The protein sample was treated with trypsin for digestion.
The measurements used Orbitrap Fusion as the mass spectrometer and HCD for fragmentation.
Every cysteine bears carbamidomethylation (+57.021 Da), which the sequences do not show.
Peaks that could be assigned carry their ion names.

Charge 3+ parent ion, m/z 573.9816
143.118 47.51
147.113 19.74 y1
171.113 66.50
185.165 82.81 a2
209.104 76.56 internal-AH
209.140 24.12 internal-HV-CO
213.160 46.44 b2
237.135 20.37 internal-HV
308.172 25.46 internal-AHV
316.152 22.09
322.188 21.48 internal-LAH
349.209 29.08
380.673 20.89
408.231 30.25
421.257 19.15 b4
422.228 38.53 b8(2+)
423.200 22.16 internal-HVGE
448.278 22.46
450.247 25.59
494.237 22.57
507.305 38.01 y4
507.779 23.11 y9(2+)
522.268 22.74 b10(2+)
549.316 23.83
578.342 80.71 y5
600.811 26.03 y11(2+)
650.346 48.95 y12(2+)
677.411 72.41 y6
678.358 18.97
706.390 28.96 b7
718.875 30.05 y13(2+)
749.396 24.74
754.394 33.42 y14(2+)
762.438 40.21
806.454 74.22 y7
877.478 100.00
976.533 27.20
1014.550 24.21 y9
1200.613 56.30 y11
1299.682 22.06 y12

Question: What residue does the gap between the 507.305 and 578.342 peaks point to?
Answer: The gap amounts to 71.037; the matching residue is alanine (A) at residue mass 71.037.

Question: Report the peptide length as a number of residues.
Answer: The peptide is 16 residues long.

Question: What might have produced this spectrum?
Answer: VLAHVGEHAEVAGFRK
Confidence in the match: almost certain, 99%
Likely also present: VAVDSGAVVTTK, 2+, precursor 573.82. Ions: b2 171.113, y3 349.209, y4 448.278, y8 762.438, y10 976.533